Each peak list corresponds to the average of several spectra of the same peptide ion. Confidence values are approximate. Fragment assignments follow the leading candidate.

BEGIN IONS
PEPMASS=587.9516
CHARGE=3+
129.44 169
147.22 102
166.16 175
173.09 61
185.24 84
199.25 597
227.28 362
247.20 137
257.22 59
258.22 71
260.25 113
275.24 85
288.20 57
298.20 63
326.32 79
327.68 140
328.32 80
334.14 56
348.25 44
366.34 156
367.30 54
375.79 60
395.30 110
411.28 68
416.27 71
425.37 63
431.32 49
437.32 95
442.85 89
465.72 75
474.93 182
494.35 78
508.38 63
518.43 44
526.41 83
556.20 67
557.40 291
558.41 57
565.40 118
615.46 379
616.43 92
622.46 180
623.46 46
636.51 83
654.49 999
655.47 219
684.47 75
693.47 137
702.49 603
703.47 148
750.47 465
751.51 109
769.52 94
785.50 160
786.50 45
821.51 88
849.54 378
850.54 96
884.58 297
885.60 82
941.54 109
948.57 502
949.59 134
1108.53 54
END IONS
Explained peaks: y1 (147.22); y2 (260.25); b3-H2O (348.25); b3 (366.34); b3 isotope (367.30); b9 2+ (375.79); b10 2+ (411.28); b4 (437.32); y8 2+ (442.85); b5 (494.35); y11-H2O 2+ (526.41); y5 (557.40); y5 isotope (558.41); b6 (565.40); b7 (622.46); b7 isotope (623.46); y6-H2O (636.51); y6 (654.49); y6 isotope (655.47); b8 (693.47); b9 (750.47); y7 (769.52); b10 (821.51); y8 (884.58); y8 isotope (885.60); y9 (941.54); b13 (1108.53)
Putative peptide: DLHAGAGAGAGDDPPAELK (99%)
Elemental formula: C74H116N22O28
Cleavages seen: 14 of 18
Residues whose order the peaks leave open: D1-H3, P15-E17

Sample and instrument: Sample species: Zea mays. Note that fragmentation was by HCD. Low-resolution MS/MS; allow 0.5 m/z on fragment masses.